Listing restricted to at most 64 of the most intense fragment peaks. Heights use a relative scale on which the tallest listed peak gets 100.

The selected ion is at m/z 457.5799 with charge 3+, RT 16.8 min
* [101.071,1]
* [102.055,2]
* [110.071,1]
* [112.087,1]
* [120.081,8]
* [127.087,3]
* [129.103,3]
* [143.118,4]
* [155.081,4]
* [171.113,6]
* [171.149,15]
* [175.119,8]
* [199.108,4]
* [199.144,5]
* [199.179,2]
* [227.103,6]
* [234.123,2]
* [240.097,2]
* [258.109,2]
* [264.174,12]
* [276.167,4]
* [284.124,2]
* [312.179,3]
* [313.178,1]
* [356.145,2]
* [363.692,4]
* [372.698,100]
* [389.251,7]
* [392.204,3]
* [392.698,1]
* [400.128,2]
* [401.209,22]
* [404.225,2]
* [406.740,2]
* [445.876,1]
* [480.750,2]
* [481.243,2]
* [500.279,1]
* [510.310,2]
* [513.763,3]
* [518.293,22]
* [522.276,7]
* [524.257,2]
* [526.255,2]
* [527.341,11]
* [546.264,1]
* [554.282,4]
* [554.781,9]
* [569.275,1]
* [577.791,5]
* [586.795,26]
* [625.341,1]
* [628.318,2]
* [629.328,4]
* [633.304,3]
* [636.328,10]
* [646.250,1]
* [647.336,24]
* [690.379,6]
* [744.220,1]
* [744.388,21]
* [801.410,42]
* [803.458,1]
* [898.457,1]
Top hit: VVEQCGLDPVRR, very high
Mods: none | Molecular formula: C57H99N19O18S | Calculated mass: 1369.7136 Da | Precursor error: +3.1 ppm | Matched intensity: 25% | Bonds covered: 6 of 11 | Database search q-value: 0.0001 | Protein's organism: Akkermansia muciniphila | Measured neutral mass: 1369.718 Da | Stretches of unproven order: Q4-C5, G6-D8, P9-R11
Matched peaks:
imm(Q) 101.071
imm(E) 102.055
imm(R-NH3) 112.087
a_2 171.149
y_1 175.119
b_2 199.144
y_4++ 264.174
y_5-NH3++ 313.178
y_7++ 406.740
y_4-NH3 510.310
y_9-NH3++ 513.763
y_9++ 522.276
y_4 527.341
y_10-H2O++ 577.791
y_10++ 586.795
y_5-NH3 625.341
y_11++ 636.328
y_8-NH3 898.457
Probably mixed in: LGPEEITR, charge 2, m/z 457.75; its peaks: b_2 171.113, y_2 276.167, y_3 389.251, y_4 518.293, y_5 647.336, y_6 744.388, y_7 801.410

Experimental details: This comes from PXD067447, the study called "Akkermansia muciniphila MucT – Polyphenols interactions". The biological material was derived from Akkermansia muciniphila ATCC BAA-835. Recorded for this sample: strain: MucT (ATCC BAA-835); material: cells; medium: basal medium; treatment: vehicle control; time: 12 h. The sample was digested using trypsin. The instrument in this experiment was Orbitrap Exploris 480; ions were fragmented by HCD.